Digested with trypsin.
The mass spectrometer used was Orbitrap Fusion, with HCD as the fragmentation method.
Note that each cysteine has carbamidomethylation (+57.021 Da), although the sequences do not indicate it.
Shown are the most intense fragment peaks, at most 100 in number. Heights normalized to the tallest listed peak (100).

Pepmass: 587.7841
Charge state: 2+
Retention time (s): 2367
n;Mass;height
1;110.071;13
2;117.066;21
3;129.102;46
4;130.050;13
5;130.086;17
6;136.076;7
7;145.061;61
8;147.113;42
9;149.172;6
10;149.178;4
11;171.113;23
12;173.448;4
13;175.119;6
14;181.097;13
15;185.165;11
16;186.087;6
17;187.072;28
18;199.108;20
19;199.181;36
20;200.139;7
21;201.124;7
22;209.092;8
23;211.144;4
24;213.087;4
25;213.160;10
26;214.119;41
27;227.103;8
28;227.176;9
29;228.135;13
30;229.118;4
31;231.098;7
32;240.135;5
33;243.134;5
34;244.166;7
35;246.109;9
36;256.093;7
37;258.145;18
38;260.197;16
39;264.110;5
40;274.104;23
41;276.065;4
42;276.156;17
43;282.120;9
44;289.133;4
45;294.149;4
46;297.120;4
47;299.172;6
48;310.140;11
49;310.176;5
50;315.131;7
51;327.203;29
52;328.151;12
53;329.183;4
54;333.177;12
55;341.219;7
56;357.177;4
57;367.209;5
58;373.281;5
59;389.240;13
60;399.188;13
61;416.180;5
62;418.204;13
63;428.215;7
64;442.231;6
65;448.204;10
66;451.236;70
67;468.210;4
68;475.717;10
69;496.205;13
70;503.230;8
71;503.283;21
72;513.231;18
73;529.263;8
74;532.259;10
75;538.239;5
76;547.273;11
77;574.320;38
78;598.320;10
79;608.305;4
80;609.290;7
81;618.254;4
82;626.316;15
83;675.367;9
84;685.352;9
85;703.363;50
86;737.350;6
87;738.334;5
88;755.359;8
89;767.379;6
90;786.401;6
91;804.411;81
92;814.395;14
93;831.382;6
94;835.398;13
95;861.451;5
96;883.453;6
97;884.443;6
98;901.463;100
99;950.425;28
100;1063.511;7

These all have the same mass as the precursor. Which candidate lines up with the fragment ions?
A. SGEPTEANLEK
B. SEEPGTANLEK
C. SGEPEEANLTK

The answer is A. Looking at matched b and y ions, we get 11 for A, 6 for B and 7 for C.

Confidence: near certain
Fragment ions:
  117.066 a2
  129.102 y1-H2O
  130.086 y1-NH3
  145.061 b2
  147.113 y1
  171.113 PT-CO internal
  181.097 PT-H2O internal
  186.087 AN internal
  187.072 GE internal
  199.108 PT internal
  200.139 NL-CO internal
  209.092 EP-H2O internal
  213.087 TE-H2O internal
  227.103 EP internal
  228.135 NL internal
  231.098 TE internal
  243.134 LE internal
  246.109 a3
  256.093 b3-H2O
  258.145 y2-H2O
  274.104 b3
  276.156 y2
  297.120 EAN-H2O internal
  299.172 ANL internal
  310.140 EPT-H2O internal
  315.131 EAN internal
  328.151 EPT internal
  357.177 NLE internal
  389.240 y3
  399.188 PTEA internal
  416.180 TEAN internal
  428.215 EANL internal
  442.231 y8-H2O²⁺
  451.236 y8²⁺
  503.283 y4
  513.231 PTEAN internal
  574.320 y5
  626.316 PTEANL internal
  685.352 y6-H2O
  703.363 y6
  786.401 y7-H2O
  804.411 y7
  883.453 y8-H2O
  884.443 y8-NH3
  901.463 y8